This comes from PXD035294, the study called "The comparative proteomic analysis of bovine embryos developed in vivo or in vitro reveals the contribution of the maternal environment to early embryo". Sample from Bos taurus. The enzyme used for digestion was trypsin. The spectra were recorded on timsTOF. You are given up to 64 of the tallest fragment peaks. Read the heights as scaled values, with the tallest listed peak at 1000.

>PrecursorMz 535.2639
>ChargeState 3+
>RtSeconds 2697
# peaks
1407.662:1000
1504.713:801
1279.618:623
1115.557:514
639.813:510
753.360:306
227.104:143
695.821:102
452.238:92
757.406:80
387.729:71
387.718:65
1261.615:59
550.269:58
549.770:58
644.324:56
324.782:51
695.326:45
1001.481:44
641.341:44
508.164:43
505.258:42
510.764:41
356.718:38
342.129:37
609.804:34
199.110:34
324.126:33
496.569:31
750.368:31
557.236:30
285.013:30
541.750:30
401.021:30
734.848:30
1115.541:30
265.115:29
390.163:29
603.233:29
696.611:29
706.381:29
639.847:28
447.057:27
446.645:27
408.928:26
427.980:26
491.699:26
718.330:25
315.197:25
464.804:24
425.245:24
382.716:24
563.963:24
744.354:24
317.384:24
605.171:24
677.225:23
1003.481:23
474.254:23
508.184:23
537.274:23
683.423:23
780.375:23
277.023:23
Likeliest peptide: VPEYPDELRC[Carbamidomethyl]GLR
Certainty: almost certain, 99%
Not ruled out: -
Calculated mass: 1602.7824 Da
Error: -7.8 ppm
Share of listed intensity explained: 60%
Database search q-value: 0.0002
Species: Bos taurus
Labelled peaks: 342.129 internal-PDE; 387.718 y6++; 390.163 internal-PEY; 452.238 y7++; 505.258 y4; 541.750 b9-NH3++; 549.770 y9-NH3++; 550.269 b9++; 639.813 y10++; 644.324 y5-NH3; 695.326 y11-H2O++; 695.821 y11-NH3++; 744.354 y12-NH3++; 757.406 y6-NH3; 1001.481 y8-NH3; 1115.557 y9; 1407.662 y11; 1504.713 y12